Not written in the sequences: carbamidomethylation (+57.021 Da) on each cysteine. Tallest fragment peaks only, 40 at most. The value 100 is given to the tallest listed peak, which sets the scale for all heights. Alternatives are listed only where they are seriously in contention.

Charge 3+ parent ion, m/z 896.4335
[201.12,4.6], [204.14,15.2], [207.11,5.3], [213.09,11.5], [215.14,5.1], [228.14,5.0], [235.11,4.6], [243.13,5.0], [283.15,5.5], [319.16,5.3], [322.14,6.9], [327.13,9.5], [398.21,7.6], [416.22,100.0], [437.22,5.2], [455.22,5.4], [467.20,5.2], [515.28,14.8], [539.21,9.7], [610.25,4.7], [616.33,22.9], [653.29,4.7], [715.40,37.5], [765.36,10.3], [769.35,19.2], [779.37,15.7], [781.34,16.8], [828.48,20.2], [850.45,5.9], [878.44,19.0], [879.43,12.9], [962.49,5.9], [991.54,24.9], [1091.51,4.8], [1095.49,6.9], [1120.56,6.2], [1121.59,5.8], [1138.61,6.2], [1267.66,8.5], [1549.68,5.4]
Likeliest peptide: AYSYVNAPDNPDLEFYLVTVPDGK, probability 0.99
Modifications: none
Molecular formula: C124H179N27O40
Mass error: -0.6 ppm
Cleavages seen: 12 of 23
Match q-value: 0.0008
Stretches of unproven order: A1-Y2, Y4-A7, P8-L13, F15-Y16, G23-K24
Interpreted peaks:
| m/z | ion |
|---|---|
| 201.12 | int. VT |
| 204.14 | y2 |
| 207.11 | a2 |
| 213.09 | int. PD |
| 215.14 | int. LE-CO |
| 235.11 | b2 |
| 243.13 | int. LE |
| 319.16 | y3 |
| 322.14 | b3 |
| 327.13 | int. PDN |
| 398.21 | y4-H2O |
| 416.22 | y4 |
| 455.22 | int. PDLE |
| 467.20 | b4-H2O |
| 515.28 | y5 |
| 539.21 | int. PDNPD |
| 616.33 | y6 |
| 715.40 | y7 |
| 769.35 | b7 |
| 828.48 | y8 |
| 1121.59 | y10-NH3 |
| 1138.61 | y10 |
| 1267.66 | y11 |
| 1549.68 | b14 |

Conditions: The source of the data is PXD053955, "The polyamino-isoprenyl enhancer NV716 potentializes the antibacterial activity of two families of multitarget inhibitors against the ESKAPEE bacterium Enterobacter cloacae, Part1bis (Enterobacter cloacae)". This one is from Enterobacter cloacae. The study tests whether the membrane-permeabilizing enhancer NV716 lets oxadiazolone (OX) and cyclipostin/cyclophostin (CyC) inhibitors act on Enterobacter cloacae. It identifies their protein targets by click-chemistry activity-based protein profiling. Cultures were treated with alkyne probes iBPyneOX or CyC32yne plus NV716, or DMSO plus NV716 as the control. Biotin-clicked proteins were enriched on streptavidin and compared by label-free quantification. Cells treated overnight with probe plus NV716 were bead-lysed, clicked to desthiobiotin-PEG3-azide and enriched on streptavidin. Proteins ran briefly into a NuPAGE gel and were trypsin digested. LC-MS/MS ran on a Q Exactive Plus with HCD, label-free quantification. Experimental condition: strain: ATCC 23355; material: cell lysate; extract: streptavidin enrichment of click-labelled proteins. The sample was digested using trypsin. The instrument in this experiment was Q Exactive Plus. The peak lists were processed by MaxQuant, which moves fragments of known charge to their 1+ m/z.